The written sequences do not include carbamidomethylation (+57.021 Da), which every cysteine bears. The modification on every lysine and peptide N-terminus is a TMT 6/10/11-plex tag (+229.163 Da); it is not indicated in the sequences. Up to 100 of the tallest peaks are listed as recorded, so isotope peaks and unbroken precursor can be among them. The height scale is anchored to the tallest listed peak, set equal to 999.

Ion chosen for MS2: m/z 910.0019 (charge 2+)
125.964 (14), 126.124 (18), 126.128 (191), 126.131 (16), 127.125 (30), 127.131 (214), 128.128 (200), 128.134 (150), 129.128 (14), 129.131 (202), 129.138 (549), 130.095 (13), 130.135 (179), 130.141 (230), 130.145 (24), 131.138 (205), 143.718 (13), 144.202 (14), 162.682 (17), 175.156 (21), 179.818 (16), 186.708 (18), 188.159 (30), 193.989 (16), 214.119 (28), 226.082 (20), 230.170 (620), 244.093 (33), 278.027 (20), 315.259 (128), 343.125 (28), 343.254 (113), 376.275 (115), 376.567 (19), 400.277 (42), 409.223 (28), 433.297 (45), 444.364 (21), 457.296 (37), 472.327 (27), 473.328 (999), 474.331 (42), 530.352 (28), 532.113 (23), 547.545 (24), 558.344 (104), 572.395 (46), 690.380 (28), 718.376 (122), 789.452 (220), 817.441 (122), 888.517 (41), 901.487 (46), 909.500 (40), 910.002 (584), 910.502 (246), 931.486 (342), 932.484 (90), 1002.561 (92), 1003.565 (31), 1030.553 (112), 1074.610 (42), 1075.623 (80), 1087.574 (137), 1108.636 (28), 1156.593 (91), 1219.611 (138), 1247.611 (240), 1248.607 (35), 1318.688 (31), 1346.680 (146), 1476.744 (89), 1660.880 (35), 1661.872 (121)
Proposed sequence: LGGTCVNVGCVPK
Confidence in the match: 99%
Mods: only the fixed ones | Calculated mass: 1817.9898 Da | Precursor error: -0.3 ppm | Intensity explained: 89% | Bond coverage: 12 of 12 | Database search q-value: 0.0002 | From protein: Glutathione reductase, mitochondrial (GSR, P00390) | Location: 98-110 | Observed mass: 1817.989 Da | Residues whose order the peaks leave open: none
Annotated peaks: 126.124 [reporter ion], 126.128 [reporter ion], 126.131 [reporter ion], 127.125 [reporter ion], 127.131 [reporter ion], 128.128 [reporter ion], 128.134 [reporter ion], 129.128 [reporter ion], 129.131 [reporter ion], 129.138 [reporter ion], 130.135 [reporter ion], 130.141 [reporter ion], 130.145 [reporter ion], 131.138 [reporter ion], 214.119 [VN internal], 230.170 [intact tag], 315.259 [a1], 343.254 [b1], 376.275 [y1], 400.277 [b2], 457.296 [b3], 473.328 [y2], 474.331 [y2 M+1], 530.352 [a4], 558.344 [b4], 572.395 [y3], 690.380 [a5], 718.376 [b5], 789.452 [y5], 817.441 [b6], 888.517 [y6], 901.487 [prec-NH3 2+], 910.002 [prec 2+], 910.502 [prec 2+ M+1], 931.486 [b7], 932.484 [b7 M+1], 1002.561 [y7], 1003.565 [y7 M+1], 1030.553 [b8], 1087.574 [b9], 1219.611 [a10], 1247.611 [b10], 1248.607 [b10 M+1], 1346.680 [b11], 1476.744 [y12]

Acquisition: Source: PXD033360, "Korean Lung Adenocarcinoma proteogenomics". The origin of the sample is Homo sapiens. Sample conditions: material: lung tissue; clinical group: never-smoker lung adenocarcinoma without EGFR or ALK alteration; extract: tryptic peptides, high-pH reversed-phase fraction, global proteome; fraction: 16. Peptides were generated by digestion with trypsin. These are HCD spectra acquired on Q Exactive.